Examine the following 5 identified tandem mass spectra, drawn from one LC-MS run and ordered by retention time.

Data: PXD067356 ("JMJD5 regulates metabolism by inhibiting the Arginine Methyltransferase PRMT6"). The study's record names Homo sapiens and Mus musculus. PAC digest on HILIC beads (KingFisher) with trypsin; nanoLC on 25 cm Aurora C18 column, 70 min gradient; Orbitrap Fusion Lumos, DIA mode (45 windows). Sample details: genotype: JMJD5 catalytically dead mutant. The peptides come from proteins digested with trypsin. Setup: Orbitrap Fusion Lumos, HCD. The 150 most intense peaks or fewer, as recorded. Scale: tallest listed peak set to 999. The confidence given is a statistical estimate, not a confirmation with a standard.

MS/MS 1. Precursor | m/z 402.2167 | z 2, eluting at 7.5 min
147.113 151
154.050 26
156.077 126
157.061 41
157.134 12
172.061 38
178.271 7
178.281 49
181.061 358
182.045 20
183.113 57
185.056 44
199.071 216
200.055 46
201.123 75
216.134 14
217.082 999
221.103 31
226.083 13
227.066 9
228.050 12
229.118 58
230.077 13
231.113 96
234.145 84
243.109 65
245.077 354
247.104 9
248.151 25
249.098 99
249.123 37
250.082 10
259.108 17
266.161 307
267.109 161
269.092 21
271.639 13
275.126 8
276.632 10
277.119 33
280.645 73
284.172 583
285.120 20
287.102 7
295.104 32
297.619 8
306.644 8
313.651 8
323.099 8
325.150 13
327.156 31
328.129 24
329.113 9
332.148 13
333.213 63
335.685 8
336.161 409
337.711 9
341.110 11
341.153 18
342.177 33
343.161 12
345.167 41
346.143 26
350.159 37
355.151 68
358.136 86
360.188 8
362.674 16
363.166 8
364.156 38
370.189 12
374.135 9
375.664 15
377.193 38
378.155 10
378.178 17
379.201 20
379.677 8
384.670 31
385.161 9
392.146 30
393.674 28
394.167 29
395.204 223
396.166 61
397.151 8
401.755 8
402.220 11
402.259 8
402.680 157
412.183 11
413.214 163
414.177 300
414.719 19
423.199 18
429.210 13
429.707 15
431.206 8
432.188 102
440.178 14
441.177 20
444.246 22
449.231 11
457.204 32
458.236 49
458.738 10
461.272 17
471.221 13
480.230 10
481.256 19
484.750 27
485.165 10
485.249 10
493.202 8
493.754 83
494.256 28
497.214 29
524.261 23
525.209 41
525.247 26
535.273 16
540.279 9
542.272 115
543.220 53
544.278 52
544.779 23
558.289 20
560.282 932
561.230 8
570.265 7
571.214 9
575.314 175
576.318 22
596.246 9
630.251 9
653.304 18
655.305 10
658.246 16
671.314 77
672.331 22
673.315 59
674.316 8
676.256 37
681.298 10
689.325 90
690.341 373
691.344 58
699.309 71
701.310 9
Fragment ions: 147.113 y1, 234.145 y2, 333.213 y3, 461.272 y4, 575.314 y5, 690.341 y6, 229.118 b2, 343.161 b3, 471.221 b4, 216.134 y2-H2O, 444.246 y4-NH3, 558.289 y5-NH3, 672.331 y6-H2O, 673.315 y6-NH3, 325.150 b3-H2O, 201.123 a2, 576.318 y5 M+1, 674.316 y6-NH3 M+1, 691.344 y6 M+1
Peptide: LDNQVSK 90%
Molecular formula: C33H58N10O13
Theoretical neutral mass: 802.4185 Da
Precursor mass error: +0.5 ppm
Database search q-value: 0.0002
Source protein: Afadin- and alpha-actinin-binding protein (SSX2IP, Q9Y2D8)

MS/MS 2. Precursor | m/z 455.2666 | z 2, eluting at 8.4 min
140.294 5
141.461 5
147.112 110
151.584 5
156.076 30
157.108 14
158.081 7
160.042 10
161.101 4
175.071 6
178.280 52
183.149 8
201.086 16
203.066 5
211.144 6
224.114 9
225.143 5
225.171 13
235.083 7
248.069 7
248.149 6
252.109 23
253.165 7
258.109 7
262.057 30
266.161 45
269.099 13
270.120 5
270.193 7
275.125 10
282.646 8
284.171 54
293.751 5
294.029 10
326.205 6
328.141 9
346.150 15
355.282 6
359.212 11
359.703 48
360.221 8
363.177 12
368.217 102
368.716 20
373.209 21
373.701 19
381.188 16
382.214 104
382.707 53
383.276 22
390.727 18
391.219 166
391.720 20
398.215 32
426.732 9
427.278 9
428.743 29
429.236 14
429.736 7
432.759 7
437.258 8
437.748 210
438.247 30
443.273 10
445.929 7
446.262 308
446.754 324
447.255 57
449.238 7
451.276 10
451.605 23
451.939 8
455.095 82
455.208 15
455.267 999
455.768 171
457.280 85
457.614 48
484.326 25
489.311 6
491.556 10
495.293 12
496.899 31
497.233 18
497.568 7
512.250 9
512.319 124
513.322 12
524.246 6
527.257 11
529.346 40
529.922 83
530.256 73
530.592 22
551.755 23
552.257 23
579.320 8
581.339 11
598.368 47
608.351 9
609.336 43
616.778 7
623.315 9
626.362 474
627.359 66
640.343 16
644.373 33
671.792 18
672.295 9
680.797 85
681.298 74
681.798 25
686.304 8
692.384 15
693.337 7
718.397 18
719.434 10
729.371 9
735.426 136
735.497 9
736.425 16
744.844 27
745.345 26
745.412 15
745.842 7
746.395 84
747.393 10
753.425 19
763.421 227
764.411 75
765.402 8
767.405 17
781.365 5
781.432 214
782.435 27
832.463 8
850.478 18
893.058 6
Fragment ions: 147.112 y1, 284.171 y2, 398.215 y3, 527.257 y4, 640.343 y5, 753.425 y6, 270.193 b2, 383.276 b3, 512.319 b4, 626.362 b5, 763.421 b6, 382.214 b6++, 266.161 y2-H2O, 381.188 y3-NH3, 623.315 y5-NH3, 253.165 b2-NH3, 495.293 b4-NH3, 248.149 b4-NH3++, 608.351 b5-H2O, 609.336 b5-NH3, 745.412 b6-H2O, 746.395 b6-NH3, 373.209 b6-H2O++, 373.701 b6-NH3++, 355.282 a3, 484.326 a4, 598.368 a5, 735.426 a6, 446.262 precursor-H2O++, 446.754 precursor-NH3++, 455.267 precursor++, 224.114 int. NH-CO, 252.109 int. NH, 447.255 precursor-NH3++ M+1, 455.768 precursor++ M+1, 513.322 b4 M+1, 627.359 b5 M+1, 736.425 a6 M+1, 747.393 b6-NH3 M+1
Peptide: RLLENHK 99%
Molecular formula: C39H68N14O11
Theoretical neutral mass: 908.5192 Da
Precursor mass error: -0.6 ppm
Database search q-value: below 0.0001

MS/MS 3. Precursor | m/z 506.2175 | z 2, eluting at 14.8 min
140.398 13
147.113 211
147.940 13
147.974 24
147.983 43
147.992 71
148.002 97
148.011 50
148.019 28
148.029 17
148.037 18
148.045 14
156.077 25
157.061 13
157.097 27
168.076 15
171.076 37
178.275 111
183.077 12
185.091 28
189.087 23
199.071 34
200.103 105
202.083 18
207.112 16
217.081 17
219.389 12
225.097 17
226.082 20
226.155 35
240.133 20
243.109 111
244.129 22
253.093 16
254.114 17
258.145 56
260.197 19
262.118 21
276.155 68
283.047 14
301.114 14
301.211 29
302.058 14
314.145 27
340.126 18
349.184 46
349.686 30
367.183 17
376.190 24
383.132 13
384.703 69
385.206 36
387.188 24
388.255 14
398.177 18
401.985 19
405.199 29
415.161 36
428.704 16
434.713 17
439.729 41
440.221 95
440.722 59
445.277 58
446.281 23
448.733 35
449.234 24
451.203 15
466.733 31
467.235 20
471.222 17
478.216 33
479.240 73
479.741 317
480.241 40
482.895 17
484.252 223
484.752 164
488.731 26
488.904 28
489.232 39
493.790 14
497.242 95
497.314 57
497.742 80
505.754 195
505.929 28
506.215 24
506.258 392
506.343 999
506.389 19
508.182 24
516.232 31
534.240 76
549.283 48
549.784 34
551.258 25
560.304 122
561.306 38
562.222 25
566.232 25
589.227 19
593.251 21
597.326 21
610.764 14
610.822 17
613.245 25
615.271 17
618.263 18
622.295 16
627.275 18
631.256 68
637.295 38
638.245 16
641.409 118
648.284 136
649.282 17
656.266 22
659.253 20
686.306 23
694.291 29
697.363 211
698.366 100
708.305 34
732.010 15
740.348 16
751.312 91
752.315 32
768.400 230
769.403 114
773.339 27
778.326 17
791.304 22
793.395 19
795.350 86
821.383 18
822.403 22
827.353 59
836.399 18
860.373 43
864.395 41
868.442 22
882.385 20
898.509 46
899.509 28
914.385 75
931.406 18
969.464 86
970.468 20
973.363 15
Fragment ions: 147.113 y1, 276.155 y2, 405.199 y3, 534.240 y4, 648.284 y5, 795.350 y6, 398.177 y6++, 882.385 y7, 217.081 b2, 258.145 y2-H2O, 387.188 y3-H2O, 516.232 y4-H2O, 631.256 y5-NH3, 778.326 y6-NH3, 199.071 b2-H2O, 589.227 b5-H2O, 189.087 a2, 506.215 precursor++, 649.282 y5 M+1
Peptide: ESFNEEEK 99%
Molecular formula: C42H62N10O19
Theoretical neutral mass: 1010.4193 Da
Precursor mass error: +1.2 ppm
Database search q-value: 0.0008
Source protein: Protein FAM161A (FAM161A, Q3B820)

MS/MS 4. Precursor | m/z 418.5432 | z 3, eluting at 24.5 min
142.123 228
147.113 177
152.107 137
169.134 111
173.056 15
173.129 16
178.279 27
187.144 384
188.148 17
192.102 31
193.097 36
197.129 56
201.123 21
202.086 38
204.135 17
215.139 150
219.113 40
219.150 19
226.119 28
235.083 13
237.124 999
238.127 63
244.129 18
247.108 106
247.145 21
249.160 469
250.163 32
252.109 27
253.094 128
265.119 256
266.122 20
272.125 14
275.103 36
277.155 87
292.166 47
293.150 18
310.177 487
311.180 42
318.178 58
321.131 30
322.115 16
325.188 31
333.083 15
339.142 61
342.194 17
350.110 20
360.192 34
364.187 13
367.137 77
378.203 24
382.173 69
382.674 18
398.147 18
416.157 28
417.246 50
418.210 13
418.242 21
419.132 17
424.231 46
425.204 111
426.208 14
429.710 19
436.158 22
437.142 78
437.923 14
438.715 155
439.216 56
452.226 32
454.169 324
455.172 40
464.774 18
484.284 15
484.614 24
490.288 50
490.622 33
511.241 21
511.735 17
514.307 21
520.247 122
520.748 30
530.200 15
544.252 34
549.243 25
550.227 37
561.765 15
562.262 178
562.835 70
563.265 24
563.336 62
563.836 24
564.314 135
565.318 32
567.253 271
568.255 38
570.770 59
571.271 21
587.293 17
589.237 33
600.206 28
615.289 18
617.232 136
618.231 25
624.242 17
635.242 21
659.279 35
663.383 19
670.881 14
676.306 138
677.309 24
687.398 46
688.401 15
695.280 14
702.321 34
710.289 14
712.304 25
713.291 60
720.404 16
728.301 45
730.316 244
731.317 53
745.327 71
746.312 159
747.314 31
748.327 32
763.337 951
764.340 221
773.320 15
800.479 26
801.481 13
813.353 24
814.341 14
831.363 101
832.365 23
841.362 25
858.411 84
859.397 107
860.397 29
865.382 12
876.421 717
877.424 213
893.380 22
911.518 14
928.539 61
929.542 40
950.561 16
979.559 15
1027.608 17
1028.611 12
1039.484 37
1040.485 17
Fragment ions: 147.113 y1, 310.177 y2, 425.204 y3, 562.262 y4, 676.306 y5, 763.337 y6, 382.173 y6++, 876.421 y7, 438.715 y7++, 1039.484 y8, 520.247 y8++, 570.770 y9++, 215.139 b2, 378.203 b3, 292.166 y2-H2O, 293.150 y2-NH3, 544.252 y4-H2O, 659.279 y5-NH3, 745.327 y6-H2O, 746.312 y6-NH3, 858.411 y7-H2O, 859.397 y7-NH3, 429.710 y7-H2O++, 511.241 y8-H2O++, 511.735 y8-NH3++, 561.765 y9-H2O++, 197.129 b2-H2O, 360.192 b3-H2O, 187.144 a2, 173.129 int. LS-CO, 201.123 int. LS, 237.124 int. TY-CO, 247.108 int. TY-H2O, 249.160 int. YL-CO, 252.109 int. NH, 253.094 int. HD, 265.119 int. TY, 277.155 int. YL, 321.131 int. SNH-H2O, 339.142 int. SNH, 364.187 int. YLS, 367.137 int. NHD, 416.157 int. HDY, 452.226 int. LSNH, 454.169 int. SNHD, 530.200 int. NHDY, 188.148 a2 M+1, 238.127 int. TY-CO M+1, 250.163 int. YL-CO M+1, 266.122 int. TY M+1, 311.180 y2 M+1, 382.674 y6++ M+1, 426.208 y3 M+1, 439.216 y7++ M+1, 455.172 int. SNHD M+1, 520.748 y8++ M+1, 563.265 y4 M+1, 571.271 y9++ M+1, 677.309 y5 M+1, 747.314 y6-NH3 M+1, 764.340 y6 M+1, 860.397 y7-NH3 M+1, 877.424 y7 M+1, 1040.485 y8 M+1
Peptide: LTYLSNHDYK 99%
Molecular formula: C57H84N14O18
Theoretical neutral mass: 1252.6088 Da
Precursor mass error: -0.8 ppm
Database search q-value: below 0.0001
Source protein: Target of rapamycin complex 2 subunit MAPKAP1 (MAPKAP1, Q9BPZ7)
Probable co-eluting peptide: KPVQLPRGMVK, charge 3, m/z 418.26; its peaks: 687.398 y6, 800.479 y7, 928.539 y8, 1027.608 y9

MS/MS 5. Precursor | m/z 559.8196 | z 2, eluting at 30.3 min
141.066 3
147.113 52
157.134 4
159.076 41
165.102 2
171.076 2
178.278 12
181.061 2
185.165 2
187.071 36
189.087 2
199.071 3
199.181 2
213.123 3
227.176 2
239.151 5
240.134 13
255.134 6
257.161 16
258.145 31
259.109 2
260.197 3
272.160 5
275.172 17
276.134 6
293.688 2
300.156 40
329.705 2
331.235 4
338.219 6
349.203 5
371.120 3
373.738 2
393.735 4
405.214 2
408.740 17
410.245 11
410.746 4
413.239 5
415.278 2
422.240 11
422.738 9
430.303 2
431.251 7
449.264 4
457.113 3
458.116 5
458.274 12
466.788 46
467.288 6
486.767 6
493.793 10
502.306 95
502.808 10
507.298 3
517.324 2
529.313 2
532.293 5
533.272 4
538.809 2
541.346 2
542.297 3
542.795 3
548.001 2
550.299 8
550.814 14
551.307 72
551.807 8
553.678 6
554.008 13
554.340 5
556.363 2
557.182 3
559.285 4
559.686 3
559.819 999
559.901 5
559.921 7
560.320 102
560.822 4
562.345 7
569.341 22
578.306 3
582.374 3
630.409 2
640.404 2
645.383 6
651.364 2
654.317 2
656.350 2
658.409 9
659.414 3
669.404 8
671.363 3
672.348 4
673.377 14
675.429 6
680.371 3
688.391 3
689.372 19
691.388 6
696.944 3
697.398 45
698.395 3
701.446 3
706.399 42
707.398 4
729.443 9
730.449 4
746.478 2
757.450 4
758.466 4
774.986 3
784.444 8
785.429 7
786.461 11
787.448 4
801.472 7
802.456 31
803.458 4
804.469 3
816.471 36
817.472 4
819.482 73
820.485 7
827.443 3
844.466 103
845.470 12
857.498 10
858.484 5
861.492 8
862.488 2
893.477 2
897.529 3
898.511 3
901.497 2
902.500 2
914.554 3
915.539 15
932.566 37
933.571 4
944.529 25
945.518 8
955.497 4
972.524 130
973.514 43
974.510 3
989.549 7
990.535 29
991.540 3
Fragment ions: 147.113 y1, 275.172 y2, 422.240 y3, 550.299 y4, 706.399 y5, 819.482 y6, 410.245 y6++, 932.566 y7, 466.788 y7++, 502.306 y8++, 187.071 b2, 300.156 b3, 413.239 b4, 569.341 b5, 697.398 b6, 349.203 b6++, 844.466 b7, 972.524 b8, 486.767 b8++, 257.161 y2-H2O, 258.145 y2-NH3, 405.214 y3-NH3, 533.272 y4-NH3, 689.372 y5-NH3, 802.456 y6-NH3, 915.539 y7-NH3, 458.274 y7-NH3++, 493.793 y8-NH3++, 680.371 b6-NH3, 827.443 b7-NH3, 955.497 b8-NH3, 159.076 a2, 272.160 a3, 541.346 a5, 669.404 a6, 816.471 a7, 944.529 a8, 550.814 precursor-H2O++, 551.307 precursor-NH3++, 559.819 precursor++, 199.181 int. LL-CO, 227.176 int. LL, 276.134 int. QF, 410.746 y6++ M+1, 467.288 y7++ M+1, 502.808 y8++ M+1, 551.807 precursor-NH3++ M+1, 560.320 precursor++ M+1, 560.822 precursor++ M+2, 698.395 b6 M+1, 707.398 y5 M+1, 803.458 y6-NH3 M+1, 817.472 a7 M+1, 820.485 y6 M+1, 845.470 b7 M+1, 933.571 y7 M+1
Peptide: DALLRQFQK 99%
Molecular formula: C50H83N15O14
Theoretical neutral mass: 1117.6244 Da
Precursor mass error: +0.2 ppm
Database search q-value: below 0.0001